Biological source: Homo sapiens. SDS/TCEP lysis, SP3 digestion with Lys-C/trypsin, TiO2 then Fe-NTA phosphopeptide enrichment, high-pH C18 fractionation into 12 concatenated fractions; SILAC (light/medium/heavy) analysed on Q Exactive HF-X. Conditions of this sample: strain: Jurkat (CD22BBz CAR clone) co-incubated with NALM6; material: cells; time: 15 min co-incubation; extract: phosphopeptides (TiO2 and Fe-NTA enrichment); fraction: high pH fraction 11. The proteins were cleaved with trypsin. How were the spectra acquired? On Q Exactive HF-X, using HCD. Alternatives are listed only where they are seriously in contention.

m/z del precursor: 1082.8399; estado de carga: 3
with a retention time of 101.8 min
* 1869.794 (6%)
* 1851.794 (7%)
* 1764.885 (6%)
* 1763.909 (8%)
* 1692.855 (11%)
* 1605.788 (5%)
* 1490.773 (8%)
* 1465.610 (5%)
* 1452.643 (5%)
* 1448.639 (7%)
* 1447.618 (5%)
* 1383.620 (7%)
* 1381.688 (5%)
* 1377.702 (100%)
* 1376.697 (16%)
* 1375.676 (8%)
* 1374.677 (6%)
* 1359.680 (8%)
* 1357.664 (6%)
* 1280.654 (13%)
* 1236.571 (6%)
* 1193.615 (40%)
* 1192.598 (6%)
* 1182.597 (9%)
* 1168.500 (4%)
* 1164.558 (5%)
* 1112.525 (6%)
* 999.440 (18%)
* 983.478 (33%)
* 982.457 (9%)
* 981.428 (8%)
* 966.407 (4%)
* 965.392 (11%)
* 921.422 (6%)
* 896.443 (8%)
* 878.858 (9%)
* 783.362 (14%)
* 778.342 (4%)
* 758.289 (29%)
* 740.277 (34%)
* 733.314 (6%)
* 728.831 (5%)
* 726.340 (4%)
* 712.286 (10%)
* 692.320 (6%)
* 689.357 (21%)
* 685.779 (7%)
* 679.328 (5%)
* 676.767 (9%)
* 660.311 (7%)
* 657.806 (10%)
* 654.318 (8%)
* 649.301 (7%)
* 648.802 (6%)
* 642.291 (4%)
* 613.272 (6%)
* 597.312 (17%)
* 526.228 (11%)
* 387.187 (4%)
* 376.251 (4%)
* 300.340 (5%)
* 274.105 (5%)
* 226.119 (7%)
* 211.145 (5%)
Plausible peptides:
* ENHS(ph)PLPQGQDSIASDLPSPISLEQC(cam)QSK(+4) (high)
Mods: phosphorylation on S4, carbamidomethylation on C26 and a SILAC label on K29
Molecular formula: C132H209[2H]4N38O53PS
Matched intensity: 68%
Neutral mass: 3245.498 Da
Marked peaks: [(654.318, "y5"), (783.362, "y6"), (896.443, "y7"), (983.478, "y8"), (1193.615, "y10"), (597.312, "y10^2"), (1280.654, "y11"), (1377.702, "y12"), (689.357, "y12^2"), (1490.773, "y13"), (1605.788, "y14"), (1692.855, "y15"), (1763.909, "y16"), (758.289, "b6"), (1168.500, "b10"), (685.779, "b12^2"), (878.858, "b16^2"), (1869.794, "b17"), (1359.680, "y12-H2O"), (660.311, "b6-H3PO4"), (740.277, "b6-H2O"), (965.392, "b8-H2O"), (676.767, "b12-H2O^2"), (1465.610, "b13-H2O"), (733.314, "b13-H2O^2"), (728.831, "b14-H3PO4^2"), (1851.794, "b17-H2O"), (211.145, "internal PL"), (226.119, "internal PQ"), (274.105, "internal ASD"), (387.187, "internal DSIA"), (526.228, "internal PQGQD")]